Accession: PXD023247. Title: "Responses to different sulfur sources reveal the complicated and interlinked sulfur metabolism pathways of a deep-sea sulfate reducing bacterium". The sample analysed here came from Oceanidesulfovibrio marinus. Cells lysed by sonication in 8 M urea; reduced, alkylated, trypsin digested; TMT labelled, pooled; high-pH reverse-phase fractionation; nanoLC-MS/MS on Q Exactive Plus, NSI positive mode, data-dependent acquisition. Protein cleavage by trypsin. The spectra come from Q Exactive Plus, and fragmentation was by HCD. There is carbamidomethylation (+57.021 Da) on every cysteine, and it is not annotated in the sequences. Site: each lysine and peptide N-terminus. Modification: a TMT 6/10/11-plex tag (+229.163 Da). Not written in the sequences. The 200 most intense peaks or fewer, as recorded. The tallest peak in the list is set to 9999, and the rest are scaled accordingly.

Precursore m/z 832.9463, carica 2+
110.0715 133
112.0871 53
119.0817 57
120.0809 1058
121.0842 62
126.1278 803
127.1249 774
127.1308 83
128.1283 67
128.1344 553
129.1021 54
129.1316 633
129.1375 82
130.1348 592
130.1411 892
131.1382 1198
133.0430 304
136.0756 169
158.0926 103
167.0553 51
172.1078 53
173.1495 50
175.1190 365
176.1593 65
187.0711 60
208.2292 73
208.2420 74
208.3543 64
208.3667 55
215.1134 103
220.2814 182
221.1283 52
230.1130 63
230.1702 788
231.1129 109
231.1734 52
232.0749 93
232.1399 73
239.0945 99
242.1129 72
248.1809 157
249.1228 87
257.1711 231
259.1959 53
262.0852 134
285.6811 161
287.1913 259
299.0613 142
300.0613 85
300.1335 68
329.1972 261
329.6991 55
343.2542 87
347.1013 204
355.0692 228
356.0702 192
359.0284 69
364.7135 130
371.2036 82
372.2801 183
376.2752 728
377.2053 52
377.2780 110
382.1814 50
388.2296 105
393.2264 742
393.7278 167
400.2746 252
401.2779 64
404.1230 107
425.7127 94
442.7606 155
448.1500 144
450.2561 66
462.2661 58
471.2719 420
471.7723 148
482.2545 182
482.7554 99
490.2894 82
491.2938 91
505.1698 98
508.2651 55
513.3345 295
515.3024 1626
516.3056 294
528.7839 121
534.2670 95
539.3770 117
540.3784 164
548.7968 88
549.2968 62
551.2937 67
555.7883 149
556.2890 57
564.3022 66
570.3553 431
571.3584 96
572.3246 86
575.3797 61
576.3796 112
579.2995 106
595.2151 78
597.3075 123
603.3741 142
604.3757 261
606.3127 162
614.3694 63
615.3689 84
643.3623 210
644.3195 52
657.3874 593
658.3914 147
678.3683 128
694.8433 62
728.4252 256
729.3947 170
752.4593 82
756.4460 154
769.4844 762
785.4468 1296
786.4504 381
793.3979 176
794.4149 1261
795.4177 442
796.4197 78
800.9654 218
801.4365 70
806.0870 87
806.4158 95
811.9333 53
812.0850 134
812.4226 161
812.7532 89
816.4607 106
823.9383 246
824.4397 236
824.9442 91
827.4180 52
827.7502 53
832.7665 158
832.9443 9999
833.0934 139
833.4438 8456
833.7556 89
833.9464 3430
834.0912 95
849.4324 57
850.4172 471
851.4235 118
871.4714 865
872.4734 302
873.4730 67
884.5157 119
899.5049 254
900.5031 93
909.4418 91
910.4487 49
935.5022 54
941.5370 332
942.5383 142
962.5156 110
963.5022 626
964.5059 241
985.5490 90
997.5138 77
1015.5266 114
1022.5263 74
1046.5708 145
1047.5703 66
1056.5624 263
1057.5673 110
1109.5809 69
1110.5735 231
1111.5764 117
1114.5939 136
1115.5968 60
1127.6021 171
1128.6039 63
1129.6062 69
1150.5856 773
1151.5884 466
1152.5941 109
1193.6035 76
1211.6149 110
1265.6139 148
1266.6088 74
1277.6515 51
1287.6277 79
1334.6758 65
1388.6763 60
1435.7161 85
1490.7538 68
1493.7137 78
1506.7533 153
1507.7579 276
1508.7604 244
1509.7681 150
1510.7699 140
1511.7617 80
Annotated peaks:
- y1+ +R, 175.1190
- y2+ +G, 232.1399
- y4+ +GV, 388.2296
- y5+ +Y, 551.2937
- y8+ +GSV, 794.4149
- y9+ +D, 909.4418
- y10+ +L, 1022.5263
- y12+ +GA, 1150.5856
- y13+ +D, 1265.6139
- b1+ +G, 287.1913
- b2+ +I, 400.2746
- b3+ +D, 515.3024
- b4+ +G, 572.3246
- b5+ +A, 643.3623
- b6+ +L, 756.4460
- b7+ +D, 871.4714
- b9+ +GS, 1015.5266
- b10+ +V, 1114.5939
- b11+ +Y, 1277.6515
- b12+ +G, 1334.6758
- y1-NH3+, 158.0926
- y2-NH3+, 215.1134
- y4-NH3+, 371.2036
- y5-NH3+, 534.2670
- b9-H2O+, 997.5138
- a1+, 259.1959
- a2+, 372.2801
- a5+, 615.3689
- prec-H2O++, 823.9383
- prec++, 832.9443
- imm R-NH3, 112.0871
- imm Y, 136.0756
- intact tag, 230.1702
- reporter ion, 126.1278
- reporter ion, 127.1249
- reporter ion, 127.1308
- reporter ion, 128.1283
- reporter ion, 128.1344
- reporter ion, 129.1316
- reporter ion, 129.1375
- reporter ion, 130.1348
- reporter ion, 130.1411
- reporter ion, 131.1382
- intact tag iso1, 231.1734
- b2+ iso1, 401.2779
- b3+ iso1, 516.3056
- y8+ iso1, 795.4177
- y8+ iso2, 796.4197
- prec-H2O++ iso1, 824.4397
- prec-H2O++ iso2, 824.9442
- prec++ iso1, 833.4438
- prec++ iso2, 833.9464
- b7+ iso1, 872.4734
- b7+ iso2, 873.4730
- y9+ iso1, 910.4487
- b10+ iso1, 1115.5968
- y12+ iso1, 1151.5884
- y12+ iso2, 1152.5941
- y13+ iso1, 1266.6088
Rank 1: GIDGALDGSVYGVGR
Match confidence: secure
Not ruled out: nothing close
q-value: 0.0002